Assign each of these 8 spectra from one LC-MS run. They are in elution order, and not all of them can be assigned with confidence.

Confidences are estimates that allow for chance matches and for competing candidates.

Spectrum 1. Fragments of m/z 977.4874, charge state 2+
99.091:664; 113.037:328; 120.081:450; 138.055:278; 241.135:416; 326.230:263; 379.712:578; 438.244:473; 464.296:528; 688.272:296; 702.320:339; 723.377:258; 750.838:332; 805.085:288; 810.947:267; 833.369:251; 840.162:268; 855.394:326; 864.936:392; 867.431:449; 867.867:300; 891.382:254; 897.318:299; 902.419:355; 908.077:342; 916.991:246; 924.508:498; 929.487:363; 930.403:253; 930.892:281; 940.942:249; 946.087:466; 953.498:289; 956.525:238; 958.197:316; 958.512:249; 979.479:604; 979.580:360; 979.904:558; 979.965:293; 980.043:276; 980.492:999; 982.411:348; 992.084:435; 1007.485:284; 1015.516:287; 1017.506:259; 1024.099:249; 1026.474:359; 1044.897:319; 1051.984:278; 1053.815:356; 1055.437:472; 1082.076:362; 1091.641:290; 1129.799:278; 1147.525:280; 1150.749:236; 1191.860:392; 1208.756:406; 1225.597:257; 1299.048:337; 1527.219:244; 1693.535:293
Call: TDLEKDIISDTSGDFR[+14.0157]K, low, 40%
Assignments: [(464.30, "y3"), (120.08, "Imm-F"), (1026.47, "y9"), (702.32, "b6"), (1015.52, "b9"), (723.38, "y6")]

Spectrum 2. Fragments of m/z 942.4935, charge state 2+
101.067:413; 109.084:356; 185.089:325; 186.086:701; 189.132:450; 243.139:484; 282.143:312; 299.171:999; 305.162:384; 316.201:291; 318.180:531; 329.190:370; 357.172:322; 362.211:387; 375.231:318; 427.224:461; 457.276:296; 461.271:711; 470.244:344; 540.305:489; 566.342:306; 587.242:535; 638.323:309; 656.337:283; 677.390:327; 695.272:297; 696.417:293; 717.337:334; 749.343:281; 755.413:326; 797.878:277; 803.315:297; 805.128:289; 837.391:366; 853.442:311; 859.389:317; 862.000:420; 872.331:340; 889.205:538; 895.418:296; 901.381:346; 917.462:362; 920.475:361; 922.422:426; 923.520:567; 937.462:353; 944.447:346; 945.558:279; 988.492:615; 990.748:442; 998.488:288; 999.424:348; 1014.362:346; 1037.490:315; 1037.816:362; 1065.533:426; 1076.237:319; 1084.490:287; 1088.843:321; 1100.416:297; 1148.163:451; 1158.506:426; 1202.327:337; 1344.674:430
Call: ANLQIDQINTDLNLER[+14.0157], low, 40%
Assignments: [(299.17, "b3"), (186.09, "b2"), (988.49, "y8"), (318.18, "y2"), (540.31, "b5"), (427.22, "b4"), (189.13, "y1"), (1344.67, "y11"), (755.41, "y6-18"), (357.17, "internal QID"), (282.14, "b3-17"), (638.32, "b6-17")]

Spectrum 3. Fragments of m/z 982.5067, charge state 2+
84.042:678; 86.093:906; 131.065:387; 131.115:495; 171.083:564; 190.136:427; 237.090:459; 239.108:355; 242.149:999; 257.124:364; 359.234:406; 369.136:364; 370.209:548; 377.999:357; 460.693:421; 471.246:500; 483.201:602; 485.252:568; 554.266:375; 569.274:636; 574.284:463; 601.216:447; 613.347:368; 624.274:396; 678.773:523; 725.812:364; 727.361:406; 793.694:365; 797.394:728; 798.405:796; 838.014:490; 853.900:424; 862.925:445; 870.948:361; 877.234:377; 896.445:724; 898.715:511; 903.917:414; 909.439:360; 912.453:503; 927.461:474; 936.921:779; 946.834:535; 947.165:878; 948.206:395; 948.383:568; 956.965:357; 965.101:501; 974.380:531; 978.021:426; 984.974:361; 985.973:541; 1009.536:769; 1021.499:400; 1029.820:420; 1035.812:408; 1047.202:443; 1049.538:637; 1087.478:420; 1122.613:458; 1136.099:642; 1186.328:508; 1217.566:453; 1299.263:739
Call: unidentified

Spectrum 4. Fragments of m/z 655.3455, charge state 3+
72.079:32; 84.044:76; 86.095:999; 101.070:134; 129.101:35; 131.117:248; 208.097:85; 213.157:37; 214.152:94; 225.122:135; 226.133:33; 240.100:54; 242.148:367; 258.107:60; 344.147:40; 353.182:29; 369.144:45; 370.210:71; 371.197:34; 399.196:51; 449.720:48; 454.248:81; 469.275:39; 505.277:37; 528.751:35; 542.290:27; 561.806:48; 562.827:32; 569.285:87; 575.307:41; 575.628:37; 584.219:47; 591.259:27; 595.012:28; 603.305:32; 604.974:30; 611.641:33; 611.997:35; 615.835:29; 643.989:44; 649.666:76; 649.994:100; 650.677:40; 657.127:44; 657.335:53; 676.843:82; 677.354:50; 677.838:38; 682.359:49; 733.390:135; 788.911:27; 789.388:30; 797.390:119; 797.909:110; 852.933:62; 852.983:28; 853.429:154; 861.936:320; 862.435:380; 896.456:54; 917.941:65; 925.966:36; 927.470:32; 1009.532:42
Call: LQQELDDLLVDLDHQR[+14.0157], medium, 80%; LQQELDDLLVDLD[+14.0157]HQR, very low, 10%
Assignments, assuming the first: [(86.10, "Imm-L/I"), (862.44, "y14^2 13C"), (242.15, "b2"), (861.94, "y14^2"), (853.43, "y14-17^2"), (225.12, "b2-17"), (733.39, "y12^2"), (101.07, "Imm-Q"), (797.39, "y6"), (797.91, "y13^2"), (649.99, "precursor-17^3 13C"), (214.15, "a2"), (569.29, "y4"), (676.84, "y11^2"), (454.25, "y3"), (84.04, "Imm-E-18"), (649.67, "precursor-17^3"), (370.21, "b3"), (852.93, "y14-18^2"), (258.11, "internal QE"), (896.46, "y7"), (240.10, "internal QE-18"), (399.20, "y6^2"), (682.36, "y5"), (561.81, "y9^2"), (1009.53, "y8"), (344.15, "internal LDD"), (505.28, "y8^2"), (925.97, "y15^2"), (72.08, "Imm-V"), (789.39, "y13-17^2"), (353.18, "b3-17"), (788.91, "y13-18^2")]

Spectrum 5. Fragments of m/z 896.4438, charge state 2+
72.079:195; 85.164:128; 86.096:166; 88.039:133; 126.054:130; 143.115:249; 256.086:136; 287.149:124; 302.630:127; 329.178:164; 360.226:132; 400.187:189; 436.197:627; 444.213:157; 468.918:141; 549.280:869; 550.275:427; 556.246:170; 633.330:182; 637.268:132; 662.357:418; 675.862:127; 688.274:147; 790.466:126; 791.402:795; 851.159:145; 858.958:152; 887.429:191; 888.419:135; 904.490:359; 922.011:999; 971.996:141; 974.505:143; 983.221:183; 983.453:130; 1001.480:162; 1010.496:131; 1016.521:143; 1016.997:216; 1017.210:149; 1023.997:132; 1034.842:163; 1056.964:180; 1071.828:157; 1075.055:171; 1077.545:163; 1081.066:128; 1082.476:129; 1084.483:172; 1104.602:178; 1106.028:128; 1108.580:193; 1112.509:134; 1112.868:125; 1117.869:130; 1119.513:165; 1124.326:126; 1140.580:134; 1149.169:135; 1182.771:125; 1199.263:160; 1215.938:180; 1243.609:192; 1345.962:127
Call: GLGTDEDSLIEIIC[+57.0215]SR[+14.0157], fairly high, 90%
Share of listed intensity explained: 37%
Bonds covered: 8 of 15
Assignments: [(549.28, "y4"), (791.40, "y6"), (436.20, "y3"), (662.36, "y5"), (904.49, "y7"), (1243.61, "b12"), (887.43, "precursor-18^2"), (1104.60, "y9"), (86.10, "Imm-L/I"), (329.18, "b4"), (1001.48, "b10"), (444.21, "b5"), (688.27, "b7"), (1112.51, "b11-18"), (88.04, "Imm-D"), (983.45, "b10-18")]

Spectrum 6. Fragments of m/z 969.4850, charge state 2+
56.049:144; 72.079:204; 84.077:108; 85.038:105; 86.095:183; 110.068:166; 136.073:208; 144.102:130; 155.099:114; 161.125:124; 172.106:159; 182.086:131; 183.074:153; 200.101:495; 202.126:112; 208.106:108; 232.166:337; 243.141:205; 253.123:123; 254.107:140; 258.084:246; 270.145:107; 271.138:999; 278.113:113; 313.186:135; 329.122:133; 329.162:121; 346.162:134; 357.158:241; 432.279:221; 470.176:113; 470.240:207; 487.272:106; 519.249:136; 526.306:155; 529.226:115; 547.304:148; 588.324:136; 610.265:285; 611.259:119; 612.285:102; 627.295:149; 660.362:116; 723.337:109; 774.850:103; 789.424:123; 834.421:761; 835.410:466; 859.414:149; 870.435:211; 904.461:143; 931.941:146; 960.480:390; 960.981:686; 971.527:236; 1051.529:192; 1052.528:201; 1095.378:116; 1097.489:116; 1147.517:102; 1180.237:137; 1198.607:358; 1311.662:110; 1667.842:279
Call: none found

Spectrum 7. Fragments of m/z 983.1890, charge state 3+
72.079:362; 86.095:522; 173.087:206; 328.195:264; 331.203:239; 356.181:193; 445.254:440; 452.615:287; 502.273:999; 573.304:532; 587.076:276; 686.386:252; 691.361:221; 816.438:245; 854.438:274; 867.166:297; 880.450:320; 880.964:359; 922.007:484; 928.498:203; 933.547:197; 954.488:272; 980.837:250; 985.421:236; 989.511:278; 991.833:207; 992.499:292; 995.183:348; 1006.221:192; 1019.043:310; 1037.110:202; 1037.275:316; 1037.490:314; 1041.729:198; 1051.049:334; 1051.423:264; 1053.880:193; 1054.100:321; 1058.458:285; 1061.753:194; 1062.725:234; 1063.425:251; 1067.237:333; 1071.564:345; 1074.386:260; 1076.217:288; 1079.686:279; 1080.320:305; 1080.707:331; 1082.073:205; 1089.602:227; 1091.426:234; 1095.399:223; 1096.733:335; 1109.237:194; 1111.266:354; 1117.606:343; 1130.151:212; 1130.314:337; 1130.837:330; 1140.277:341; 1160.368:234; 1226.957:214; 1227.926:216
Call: VGAGAPVYMAAVLEYLTAEILELAGNAAR[+14.0157], low, 40%
Assignments: [(502.27, "y5"), (573.30, "y6"), (86.10, "Imm-L/I"), (922.01, "y17-18^2"), (445.25, "y4"), (72.08, "Imm-V"), (686.39, "y7"), (331.20, "y3"), (928.50, "y9")]

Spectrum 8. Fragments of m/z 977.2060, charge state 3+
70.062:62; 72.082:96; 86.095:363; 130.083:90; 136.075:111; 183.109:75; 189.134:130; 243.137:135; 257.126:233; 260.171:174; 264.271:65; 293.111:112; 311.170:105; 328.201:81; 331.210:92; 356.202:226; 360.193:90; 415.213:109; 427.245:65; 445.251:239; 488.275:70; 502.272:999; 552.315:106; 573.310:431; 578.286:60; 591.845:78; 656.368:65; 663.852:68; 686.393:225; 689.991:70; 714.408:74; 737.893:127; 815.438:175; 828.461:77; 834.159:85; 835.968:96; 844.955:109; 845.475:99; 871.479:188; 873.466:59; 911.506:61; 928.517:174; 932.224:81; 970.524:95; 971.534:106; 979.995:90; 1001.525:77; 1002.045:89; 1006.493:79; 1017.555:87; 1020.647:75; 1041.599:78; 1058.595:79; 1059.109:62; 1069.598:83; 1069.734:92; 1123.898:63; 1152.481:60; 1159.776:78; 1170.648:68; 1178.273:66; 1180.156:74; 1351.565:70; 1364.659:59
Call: VGAGAPVYLAAVLEYLTAEILELAGNAAR[+14.0157], fairly high, 90%
Share of listed intensity explained: 55%
Bonds covered: 15 of 28
Assignments: [(502.27, "y5"), (573.31, "y6"), (86.10, "Imm-L/I"), (445.25, "y4"), (257.13, "internal NAA"), (686.39, "y7"), (815.44, "y8"), (260.17, "y2"), (928.52, "y9"), (189.13, "y1"), (293.11, "internal EY"), (136.08, "Imm-Y"), (552.32, "b7"), (971.53, "precursor-17^3"), (72.08, "Imm-V"), (970.52, "b11"), (331.21, "y3"), (360.19, "internal PVY"), (1069.60, "b12"), (1041.60, "y10"), (828.46, "b9"), (1170.65, "y11"), (911.51, "y9-17")]

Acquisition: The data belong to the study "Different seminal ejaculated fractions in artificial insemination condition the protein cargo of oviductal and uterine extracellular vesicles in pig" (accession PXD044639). The biological material was derived from Sus scrofa domesticus. Oviductal flushing EVs isolated by serial ultracentrifugation; in-solution trypsin digestion with ProteaseMax, DTT/IAA; AdvanceBio Peptide Mapping C18 column, 0–40% acetonitrile gradient; Agilent 6550 Q-TOF, positive ESI, auto MS/MS. Recorded for this sample: strain: Large White x Landrace crossbred sows; time: day 6 after onset of estrus or insemination; method: Agilent 6550 Q-TOF, reversed-phase C18, positive ESI, auto MS/MS. The proteins were cleaved with trypsin. For these spectra the fragmentation method was CID.